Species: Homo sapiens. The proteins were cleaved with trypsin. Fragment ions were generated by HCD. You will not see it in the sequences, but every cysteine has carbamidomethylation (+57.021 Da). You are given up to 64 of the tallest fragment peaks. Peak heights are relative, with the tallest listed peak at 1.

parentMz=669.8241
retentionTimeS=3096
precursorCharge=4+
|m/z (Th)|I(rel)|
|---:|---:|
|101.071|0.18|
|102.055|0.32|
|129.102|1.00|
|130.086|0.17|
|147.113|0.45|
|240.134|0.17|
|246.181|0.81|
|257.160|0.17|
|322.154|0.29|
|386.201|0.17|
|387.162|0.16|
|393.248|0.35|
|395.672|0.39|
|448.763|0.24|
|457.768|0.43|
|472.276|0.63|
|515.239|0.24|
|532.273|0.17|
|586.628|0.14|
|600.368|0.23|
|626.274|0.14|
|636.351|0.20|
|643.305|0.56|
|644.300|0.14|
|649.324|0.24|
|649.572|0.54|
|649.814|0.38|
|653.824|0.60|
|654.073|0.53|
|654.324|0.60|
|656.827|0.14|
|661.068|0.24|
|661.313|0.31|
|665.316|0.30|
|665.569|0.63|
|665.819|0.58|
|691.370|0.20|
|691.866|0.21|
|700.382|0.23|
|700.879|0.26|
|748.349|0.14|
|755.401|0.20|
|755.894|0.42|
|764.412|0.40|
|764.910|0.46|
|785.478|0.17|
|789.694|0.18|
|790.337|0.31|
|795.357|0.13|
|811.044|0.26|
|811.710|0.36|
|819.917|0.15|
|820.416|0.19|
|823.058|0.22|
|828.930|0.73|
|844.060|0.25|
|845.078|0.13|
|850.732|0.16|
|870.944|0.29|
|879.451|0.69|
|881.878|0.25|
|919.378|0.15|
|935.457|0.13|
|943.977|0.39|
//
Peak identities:
m/z 147.11: y1+
m/z 246.18: y2+
m/z 472.28: y4+
m/z 600.37: y5+
m/z 785.48: y7+
m/z 393.25: y7++
m/z 457.77: y8++
m/z 636.35: y11++
m/z 700.38: y12++
m/z 764.41: y13++
m/z 828.93: y14++
m/z 879.45: y15++
m/z 586.63: y15+++
m/z 943.98: y16++
m/z 257.16: b2+
m/z 386.20: b3+
m/z 515.24: b4+
m/z 643.31: b5+
m/z 322.15: b5++
m/z 790.34: b6+
m/z 395.67: b6++
m/z 919.38: b7+
m/z 881.88: b14++
m/z 811.04: b20+++
m/z 844.06: b21+++
m/z 129.10: y1-H2O+
m/z 130.09: y1-NH3+
m/z 448.76: y8-H2O++
m/z 691.37: y12-H2O++
m/z 691.87: y12-NH3++
m/z 755.40: y13-H2O++
m/z 755.89: y13-NH3++
m/z 819.92: y14-H2O++
m/z 820.42: y14-NH3++
m/z 870.94: y15-NH3++
m/z 935.46: y16-NH3++
m/z 240.13: b2-NH3+
m/z 626.27: b5-NH3+
m/z 387.16: b6-NH3++
m/z 653.82: p-CH4SO++++
m/z 665.32: p-H2O++++
m/z 665.57: p-NH3++++
m/z 101.07: imm(Q)
m/z 102.06: imm(E)
m/z 654.07: p-CH4SO++++ isotope
m/z 654.32: p-CH4SO++++ 2nd isotope
m/z 665.82: p-NH3++++ isotope
m/z 700.88: y12++ isotope
m/z 764.91: y13++ isotope
Top candidate: KQEEQM(+15.99)ETEQQNKDEGKKPEVK (confident)
Calculated mass: 2675.2708 Da
Precursor mass error: -1.3 ppm
Matched intensity: 83%
Bond coverage: 16 of 21
From protein: PC4 and SFRS1-interacting protein (PSIP1, O75475)
Species: Homo sapiens
Precursor neutral mass: 2675.267 Da